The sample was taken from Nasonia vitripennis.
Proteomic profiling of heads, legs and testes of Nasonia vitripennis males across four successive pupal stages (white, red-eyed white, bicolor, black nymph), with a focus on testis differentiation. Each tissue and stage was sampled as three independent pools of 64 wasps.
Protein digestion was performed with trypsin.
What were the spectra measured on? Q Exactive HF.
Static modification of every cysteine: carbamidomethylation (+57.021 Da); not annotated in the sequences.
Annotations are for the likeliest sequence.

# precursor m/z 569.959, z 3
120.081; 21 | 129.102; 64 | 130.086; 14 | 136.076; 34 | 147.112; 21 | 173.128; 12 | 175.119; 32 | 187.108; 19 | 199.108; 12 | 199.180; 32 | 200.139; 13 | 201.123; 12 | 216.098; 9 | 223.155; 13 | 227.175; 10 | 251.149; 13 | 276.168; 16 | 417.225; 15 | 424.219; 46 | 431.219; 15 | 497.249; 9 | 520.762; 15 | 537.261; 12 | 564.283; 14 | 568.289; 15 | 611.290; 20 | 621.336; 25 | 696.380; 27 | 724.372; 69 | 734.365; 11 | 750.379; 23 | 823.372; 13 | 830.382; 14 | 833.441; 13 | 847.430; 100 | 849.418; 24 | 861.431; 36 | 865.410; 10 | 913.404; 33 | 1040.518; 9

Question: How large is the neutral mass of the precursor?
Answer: 1706.855 Da. Working: subtract the proton mass 1.00728 from the m/z, then multiply by 3.

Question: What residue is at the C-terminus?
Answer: The residue is arginine (R).

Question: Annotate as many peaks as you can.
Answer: y1 +R = 175.12; y5 = 621.34; y6 +E = 750.38; y7 +P = 847.43; y7++ = 424.22; b4 = 497.25; b5 +N = 611.29; b6 +L = 724.37; b7 +H = 861.43; b7++ = 431.22; a6 = 696.38; a7 = 833.44; precursor-NH3+++ = 564.28; internal-LH-CO = 223.16; internal-LH = 251.15; imm(F) = 120.08

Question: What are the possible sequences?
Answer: RPQDNLHPEGEFIR (prob. 0.99)

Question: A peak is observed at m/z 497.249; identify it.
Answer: It is b4 at m/z 497.249: the first 4 residues (RPQD), charge 1+.

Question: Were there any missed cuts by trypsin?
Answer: Missed sites: 0.